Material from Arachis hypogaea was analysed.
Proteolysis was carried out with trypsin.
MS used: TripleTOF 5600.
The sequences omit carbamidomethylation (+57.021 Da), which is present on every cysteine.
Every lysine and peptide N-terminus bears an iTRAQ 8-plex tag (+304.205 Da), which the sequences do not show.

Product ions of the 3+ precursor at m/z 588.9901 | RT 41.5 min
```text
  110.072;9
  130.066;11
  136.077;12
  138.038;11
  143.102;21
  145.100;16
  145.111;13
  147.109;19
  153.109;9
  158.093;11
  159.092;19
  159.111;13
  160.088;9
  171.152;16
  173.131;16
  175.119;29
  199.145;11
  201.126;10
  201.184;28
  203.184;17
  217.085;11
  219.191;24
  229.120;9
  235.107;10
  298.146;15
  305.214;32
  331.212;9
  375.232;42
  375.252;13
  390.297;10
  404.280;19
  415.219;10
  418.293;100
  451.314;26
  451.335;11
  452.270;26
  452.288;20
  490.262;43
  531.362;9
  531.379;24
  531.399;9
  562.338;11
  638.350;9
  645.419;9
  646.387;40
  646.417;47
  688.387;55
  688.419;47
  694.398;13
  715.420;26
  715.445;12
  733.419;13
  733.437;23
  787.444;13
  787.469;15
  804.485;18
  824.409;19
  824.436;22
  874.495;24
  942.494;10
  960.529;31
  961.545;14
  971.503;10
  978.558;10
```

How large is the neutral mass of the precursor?
Taking the proton mass 1.00728 off the m/z and then multiplying by 3 gives 1763.948 Da.

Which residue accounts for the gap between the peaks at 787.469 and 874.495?
For a gap of 87.026, the match is serine (S), with residue mass 87.032.

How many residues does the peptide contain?
It has 14 residues.

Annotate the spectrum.
158.093 y1-NH3, 175.119 y1, 199.145 int VV, 229.120 int LD, 305.214 cleaved tag, 375.232 y3, 390.297 a1, 415.219 int VVDT, 418.293 b1, 490.262 y4, 531.379 b2, 646.417 b3, 688.387 y6, 715.420 b4-H2O, 733.437 b4, 787.469 y7, 804.485 b5, 874.495 y8, 960.529 b7-H2O, 961.545 y9, 978.558 b7

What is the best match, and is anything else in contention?
LLDSASSVVVDTVR (very strong, 99%)

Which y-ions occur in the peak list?
y1, y3, y4, y6, y7, y8 and y9.

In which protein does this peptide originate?
SUN domain-containing protein (Ahy_B01g056744, A0A445AZH4), residues 411 to 424; number of other genes with the same peptide: 1.